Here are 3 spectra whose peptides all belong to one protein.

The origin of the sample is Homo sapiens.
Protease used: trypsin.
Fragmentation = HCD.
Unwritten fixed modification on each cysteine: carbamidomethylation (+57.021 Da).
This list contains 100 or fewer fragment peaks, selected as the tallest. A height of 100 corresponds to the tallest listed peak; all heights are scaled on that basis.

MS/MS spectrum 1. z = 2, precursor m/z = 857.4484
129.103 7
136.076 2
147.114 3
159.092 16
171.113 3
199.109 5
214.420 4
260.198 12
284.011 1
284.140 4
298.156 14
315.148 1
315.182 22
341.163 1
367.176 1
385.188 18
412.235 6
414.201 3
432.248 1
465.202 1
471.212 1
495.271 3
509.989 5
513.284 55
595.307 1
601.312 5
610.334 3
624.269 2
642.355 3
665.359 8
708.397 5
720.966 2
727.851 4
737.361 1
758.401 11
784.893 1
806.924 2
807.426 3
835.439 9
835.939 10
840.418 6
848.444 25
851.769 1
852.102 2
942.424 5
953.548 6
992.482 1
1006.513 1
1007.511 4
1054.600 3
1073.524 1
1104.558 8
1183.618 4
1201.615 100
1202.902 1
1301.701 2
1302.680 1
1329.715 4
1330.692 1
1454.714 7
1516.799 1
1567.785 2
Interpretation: TPWKPPPSDLYGDLK
P(correct): 99%
Peak identities: y_1 = 147.114, y_2 = 260.198, y_4 = 432.248, y_5 = 595.307, y_6 = 708.397, y_9 = 1007.511, y_10 = 1104.558, y_11 = 1201.615, y_11 2+ = 601.312, y_12 = 1329.715, y_12 2+ = 665.359, y_13 2+ = 758.401, y_14 2+ = 806.924, b_2 = 199.109, b_3 = 385.188, b_4 = 513.284, b_5 = 610.334, b_9 = 1006.513, b_13 = 1454.714, b_13 2+ = 727.851, b_14 = 1567.785, y_1-H2O = 129.103, y_11-H2O = 1183.618, b_3-H2O = 367.176, b_4-H2O = 495.271, a_2 = 171.113, precursor-H2O 2+ = 848.444, internal PW = 284.140, internal WK = 315.182, internal PWK = 412.235, imm. Y = 136.076, imm. W = 159.092, y_14 2+ M+1 = 807.426

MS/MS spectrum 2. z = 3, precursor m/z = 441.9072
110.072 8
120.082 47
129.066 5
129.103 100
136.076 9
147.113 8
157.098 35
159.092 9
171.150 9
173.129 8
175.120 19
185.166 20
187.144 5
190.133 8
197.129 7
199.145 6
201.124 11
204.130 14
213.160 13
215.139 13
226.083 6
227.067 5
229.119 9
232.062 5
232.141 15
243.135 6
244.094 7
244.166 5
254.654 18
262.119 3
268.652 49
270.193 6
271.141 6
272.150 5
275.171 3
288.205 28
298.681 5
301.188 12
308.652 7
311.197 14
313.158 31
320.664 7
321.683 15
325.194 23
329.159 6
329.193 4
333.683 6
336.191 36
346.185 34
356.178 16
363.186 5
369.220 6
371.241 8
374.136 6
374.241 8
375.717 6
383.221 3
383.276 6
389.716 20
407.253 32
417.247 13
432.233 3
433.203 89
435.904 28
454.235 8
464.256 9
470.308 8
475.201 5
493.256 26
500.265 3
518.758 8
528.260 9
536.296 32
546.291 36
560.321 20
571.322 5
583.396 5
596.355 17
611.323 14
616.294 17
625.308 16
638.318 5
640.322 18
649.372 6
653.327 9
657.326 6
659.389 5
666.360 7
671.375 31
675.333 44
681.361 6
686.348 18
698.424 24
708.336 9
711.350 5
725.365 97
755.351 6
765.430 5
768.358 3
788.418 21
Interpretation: RLHELEEQ[Deamidated]LR
P(correct): 99%
Peak identities: y_1 = 175.120, y_2 = 288.205, y_3 = 417.247, y_4 = 546.291, y_5 = 675.333, y_6 = 788.418, b_2 = 270.193, b_3 = 407.253, b_3 2+ = 204.130, b_4 = 536.296, b_4 2+ = 268.652, b_5 2+ = 325.194, b_6 2+ = 389.716, b_7 2+ = 454.235, b_8 2+ = 518.758, y_5-H2O = 657.326, precursor-H2O 3+ = 435.904, imm. H = 110.072

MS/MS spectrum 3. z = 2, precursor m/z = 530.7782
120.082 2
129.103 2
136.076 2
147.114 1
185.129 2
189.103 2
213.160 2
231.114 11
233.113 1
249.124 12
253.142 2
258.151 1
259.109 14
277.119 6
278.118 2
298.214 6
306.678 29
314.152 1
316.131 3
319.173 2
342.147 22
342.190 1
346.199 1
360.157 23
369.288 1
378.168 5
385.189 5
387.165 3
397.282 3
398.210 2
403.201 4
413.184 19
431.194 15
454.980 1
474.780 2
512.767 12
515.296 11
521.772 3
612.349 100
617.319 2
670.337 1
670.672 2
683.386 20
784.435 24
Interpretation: [Acetyl]-SFTAPPVSGR
P(correct): 99%
Peak identities: y_3 = 319.173, y_5 = 515.296, y_5 2+ = 258.151, y_6 = 612.349, y_6 2+ = 306.678, y_7 = 683.386, y_8 = 784.435, b_2 = 277.119, b_3 = 378.168, b_2-H2O = 259.109, b_3-H2O = 360.157, b_4-H2O = 431.194, a_2 = 249.124, precursor-H2O 2+ = 521.772, imm. F = 120.082

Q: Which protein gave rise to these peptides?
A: Coiled-coil domain-containing protein 120 (CCDC120, Q96HB5).

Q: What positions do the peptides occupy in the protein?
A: RLHELEEQLR (156-165), TPWKPPPSDLYGDLK (261-275), SFTAPPVSGR (615-624).

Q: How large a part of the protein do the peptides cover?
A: Sequence coverage is 6% (35 of 630 residues).